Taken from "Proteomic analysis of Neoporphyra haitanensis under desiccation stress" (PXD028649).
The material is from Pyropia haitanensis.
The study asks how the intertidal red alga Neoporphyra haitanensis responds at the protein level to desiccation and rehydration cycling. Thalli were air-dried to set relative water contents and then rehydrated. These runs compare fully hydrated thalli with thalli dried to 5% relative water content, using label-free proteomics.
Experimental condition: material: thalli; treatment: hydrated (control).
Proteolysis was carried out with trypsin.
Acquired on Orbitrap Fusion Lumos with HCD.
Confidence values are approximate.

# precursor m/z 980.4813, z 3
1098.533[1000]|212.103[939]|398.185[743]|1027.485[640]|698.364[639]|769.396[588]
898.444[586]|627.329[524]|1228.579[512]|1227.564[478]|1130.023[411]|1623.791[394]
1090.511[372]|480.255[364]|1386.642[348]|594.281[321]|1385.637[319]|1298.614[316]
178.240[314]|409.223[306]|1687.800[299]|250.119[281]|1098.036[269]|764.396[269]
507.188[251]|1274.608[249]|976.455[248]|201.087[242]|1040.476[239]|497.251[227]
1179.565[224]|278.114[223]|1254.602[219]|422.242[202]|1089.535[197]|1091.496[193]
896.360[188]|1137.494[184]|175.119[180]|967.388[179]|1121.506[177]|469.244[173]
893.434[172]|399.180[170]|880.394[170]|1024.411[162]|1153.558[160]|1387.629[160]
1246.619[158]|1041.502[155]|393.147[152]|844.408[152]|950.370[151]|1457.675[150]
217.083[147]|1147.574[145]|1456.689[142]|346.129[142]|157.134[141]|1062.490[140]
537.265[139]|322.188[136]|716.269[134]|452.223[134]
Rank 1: AVPNWIGGSADLAPSNLTIM(+15.99)EGLGDFQK with a sodium ion in place of a proton (+21.982 Da); the site is not settled (confidence 40%); alternatively anything else (confidence 60%)
Precursor neutral mass: 2938.422 Da
Fragment annotation: y3 (422.242) | y4 (537.265) | y5 (594.281) | y7 (764.396) | y8 (893.434) | y9 (1040.476) | a11 (1062.490) | b11 (1090.511) | y22-CH4SO^2+ (1098.036) | y22-NH3^2+ (1121.506) | y22^2+ (1130.023) | y10 (1153.558) | a13 (1246.619) | y11 (1254.602) | b13 (1274.608)